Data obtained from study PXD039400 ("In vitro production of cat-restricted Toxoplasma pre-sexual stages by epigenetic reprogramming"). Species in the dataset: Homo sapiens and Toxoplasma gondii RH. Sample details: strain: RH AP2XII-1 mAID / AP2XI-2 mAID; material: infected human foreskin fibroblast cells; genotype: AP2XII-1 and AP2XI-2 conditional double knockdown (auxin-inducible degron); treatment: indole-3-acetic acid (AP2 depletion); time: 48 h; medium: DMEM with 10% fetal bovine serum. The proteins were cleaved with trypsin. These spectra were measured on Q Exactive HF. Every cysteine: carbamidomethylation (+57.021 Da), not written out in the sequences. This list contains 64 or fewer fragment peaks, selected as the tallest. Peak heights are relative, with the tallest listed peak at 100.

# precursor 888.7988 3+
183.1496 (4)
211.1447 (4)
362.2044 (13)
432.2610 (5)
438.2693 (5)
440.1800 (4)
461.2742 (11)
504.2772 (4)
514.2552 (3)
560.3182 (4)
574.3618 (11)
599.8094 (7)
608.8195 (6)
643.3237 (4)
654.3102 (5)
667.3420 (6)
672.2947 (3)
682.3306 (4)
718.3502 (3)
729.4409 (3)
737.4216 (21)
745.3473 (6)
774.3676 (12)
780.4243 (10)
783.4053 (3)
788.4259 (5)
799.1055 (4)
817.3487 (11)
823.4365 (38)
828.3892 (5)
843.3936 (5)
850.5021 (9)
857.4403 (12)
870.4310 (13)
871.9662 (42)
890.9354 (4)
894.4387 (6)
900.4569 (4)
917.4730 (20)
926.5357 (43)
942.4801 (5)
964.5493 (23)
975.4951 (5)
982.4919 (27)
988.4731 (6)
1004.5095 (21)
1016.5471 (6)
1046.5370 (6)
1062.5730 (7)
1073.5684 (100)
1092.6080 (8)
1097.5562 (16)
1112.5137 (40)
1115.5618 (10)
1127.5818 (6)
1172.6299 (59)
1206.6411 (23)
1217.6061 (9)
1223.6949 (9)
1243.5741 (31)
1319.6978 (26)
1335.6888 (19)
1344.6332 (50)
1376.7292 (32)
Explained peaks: 183.1496 [a2]; 211.1447 [b2]; 362.2044 [y4]; 438.2693 [b4]; 461.2742 [y5]; 574.3618 [y6]; 599.8094 [b10-H2O^2]; 608.8195 [b10^2]; 729.4409 [b6]; 737.4216 [y7]; 850.5021 [y8]; 964.5493 [y9]; 1092.6080 [y10]; 1097.5562 [b9-H2O]; 1115.5618 [b9]; 1206.6411 [y11]; 1335.6888 [y12]
Match: PLLNKYEQETLENQNLYLVGASK
How sure: confident
Formula: C119H190N30O39
Calculated mass: 2663.3806 Da
Mass error: -2.3 ppm
Share of listed intensity explained: 21%
Bonds covered: 14 of 22
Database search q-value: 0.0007
Source protein: Anoctamin-10 (ANO10, Q9NW15)
Protein positions: 54-76
Organism: Homo sapiens
Precursor neutral mass: 2663.375 Da
Order not fixed by the main ion series: P1-L2, L3-N4, K5-Y6, E7-E9, G20-K23